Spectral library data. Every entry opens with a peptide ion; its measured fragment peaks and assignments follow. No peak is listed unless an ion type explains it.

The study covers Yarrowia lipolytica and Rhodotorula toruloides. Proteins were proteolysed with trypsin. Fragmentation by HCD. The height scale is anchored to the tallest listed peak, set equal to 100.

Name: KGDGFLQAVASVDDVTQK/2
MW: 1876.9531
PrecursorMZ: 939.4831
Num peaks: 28
129.101 43 y1-18
147.112 37 y1
257.160 25 y2-18
258.143 40 y2-17
275.171 26 y2
299.173 27 internal-QAV
301.148 32 b3
359.190 23 y3-17
376.219 84 y3
475.285 34 y4
505.236 34 b5
590.316 67 y5
618.324 30 b6
705.335 33 y6
817.414 43 b8
916.492 92 b9
930.474 69 p-18^2+
962.478 100 y9
1061.549 56 y10
1132.575 71 y11
1243.623 35 y12-17
1260.651 55 y12
1288.655 54 b13
1373.742 34 y13
1403.667 48 b14
1502.762 43 b15
1577.802 30 y15
1603.809 34 b16
Match probability: 0.99

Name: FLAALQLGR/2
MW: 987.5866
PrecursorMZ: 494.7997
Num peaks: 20
120.080 25 imm. F
157.133 2 internal-LA-28
175.119 4 y1
185.128 3 internal-LA
232.139 2 y2
233.164 56 a2
242.151 2 internal-LQ
256.166 2 internal-LAA
261.159 25 b2
293.687 2 y5^2+
332.197 11 b3
345.223 4 y3
364.725 2 y7^2+
375.238 1 a4
403.236 3 b4
473.283 12 y4
586.367 19 y5
657.404 26 y6
728.441 100 y7
841.523 7 y8
Match probability: 0.99

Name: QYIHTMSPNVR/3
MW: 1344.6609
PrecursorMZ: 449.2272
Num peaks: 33
110.070 20 imm. H
136.075 7 imm. Y
175.118 10 y1
212.103 5 internal-PN
243.144 36 y4^2+
251.149 7 internal-IH
262.634 16 b4-18^2+
264.134 7 a2
274.118 10 b2-18
274.187 9 y2
313.157 33 b5-18^2+
371.205 4 y3-17
387.202 9 b3-18
388.229 25 y3
422.194 6 b7-18^2+
422.686 7 b7-17^2+
443.223 28 p-18^3+
462.229 18 y8-18^2+
468.256 8 y4-17
471.234 13 y8^2+
485.282 100 y4
518.767 8 y9-18^2+
524.261 11 b4-18
525.246 19 b4-17
527.775 5 y9^2+
572.314 76 y5
609.309 4 y10^2+
626.292 40 b5-17
703.355 31 y6
757.333 10 b6-17
786.394 5 y7-18
804.401 33 y7
844.366 10 b7-17
Match probability: 0.99

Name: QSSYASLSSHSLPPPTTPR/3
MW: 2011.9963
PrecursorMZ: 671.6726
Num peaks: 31
110.070 5 imm. H
136.075 14 imm. Y
175.118 2 y1
188.101 3 a2
198.087 3 b2-18
216.096 5 b2
285.119 2 b3-18
286.163 4 y5^2+
334.689 17 y6^2+
383.215 35 y7^2+
449.168 7 b4-17
515.734 5 b10-18^2+
520.205 4 b5-17
551.808 3 y10^2+
559.249 17 b11-18^2+
571.318 14 y5
615.794 5 b12-18^2+
665.669 19 p-18^3+
668.373 21 y6
738.895 12 y14^2+
765.424 100 y7
774.412 19 y15^2+
855.948 5 y16^2+
878.510 10 y8
893.402 4 b9-18
899.462 14 y17^2+
942.969 4 y18^2+
965.541 17 y9
1118.473 4 b11-17
1230.576 6 b12-18
1231.573 7 b12-17
Match probability: 0.99